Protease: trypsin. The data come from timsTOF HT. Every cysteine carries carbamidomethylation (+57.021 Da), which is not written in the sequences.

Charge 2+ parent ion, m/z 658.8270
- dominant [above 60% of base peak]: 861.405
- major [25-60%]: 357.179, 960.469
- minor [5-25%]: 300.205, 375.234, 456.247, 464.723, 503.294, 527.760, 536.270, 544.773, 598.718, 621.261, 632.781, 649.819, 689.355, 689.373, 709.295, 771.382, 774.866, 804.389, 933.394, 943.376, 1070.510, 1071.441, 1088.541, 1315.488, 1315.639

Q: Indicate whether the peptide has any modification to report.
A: No modification to report.

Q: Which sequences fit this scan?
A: DIQVGDGEQSLR 99%

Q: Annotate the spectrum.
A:
* 357.179 = b3
* 375.234 = y3
* 456.247 = b4
* 503.294 = y4
* 544.773 = y10^2+
* 649.819 = prec-18^2+
* 689.355 = y6
* 804.389 = y7
* 861.405 = y8
* 960.469 = y9
* 1070.510 = y10-18
* 1088.541 = y10

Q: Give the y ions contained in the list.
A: y3, y4, y6, y7, y8, y9 and y10.